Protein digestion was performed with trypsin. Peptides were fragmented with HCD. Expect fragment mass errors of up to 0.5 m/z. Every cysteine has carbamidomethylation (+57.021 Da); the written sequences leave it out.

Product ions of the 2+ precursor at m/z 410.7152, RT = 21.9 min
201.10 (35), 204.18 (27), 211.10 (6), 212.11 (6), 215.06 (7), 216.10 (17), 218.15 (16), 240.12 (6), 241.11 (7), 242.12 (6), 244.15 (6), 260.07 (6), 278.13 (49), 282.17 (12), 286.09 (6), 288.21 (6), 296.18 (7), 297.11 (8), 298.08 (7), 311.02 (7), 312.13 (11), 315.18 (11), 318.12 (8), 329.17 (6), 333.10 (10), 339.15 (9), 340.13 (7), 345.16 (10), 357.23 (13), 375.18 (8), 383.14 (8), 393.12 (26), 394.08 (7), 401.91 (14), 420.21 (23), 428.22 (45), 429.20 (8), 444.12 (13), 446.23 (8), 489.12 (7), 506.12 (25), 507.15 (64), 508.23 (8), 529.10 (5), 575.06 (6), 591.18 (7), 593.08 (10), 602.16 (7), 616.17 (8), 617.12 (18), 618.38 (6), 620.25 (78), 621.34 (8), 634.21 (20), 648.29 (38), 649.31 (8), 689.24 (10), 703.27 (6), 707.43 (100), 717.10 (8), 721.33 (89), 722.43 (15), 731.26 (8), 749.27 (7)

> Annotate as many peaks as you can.
ion	m/z
y(2)-H2O	260.07
y(2)	278.13
b(3)-H2O	297.11
b(3)	315.18
y(3)-H2O	375.18
y(3)	393.12
y(3) isotope	394.08
p-H2O(2+)	401.91
b(4)	428.22
b(4) isotope	429.20
y(4)	506.12
y(5)	634.21
y(6)-H2O	703.27
y(6)	721.33
y(6) isotope	722.43

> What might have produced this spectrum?
VSQLDMK
Match confidence: 99%

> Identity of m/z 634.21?
At m/z 634.21 the ion is y(5), which denotes the last 5 residues (QLDMK), charge 1+.

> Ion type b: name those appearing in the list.
b3 and b4.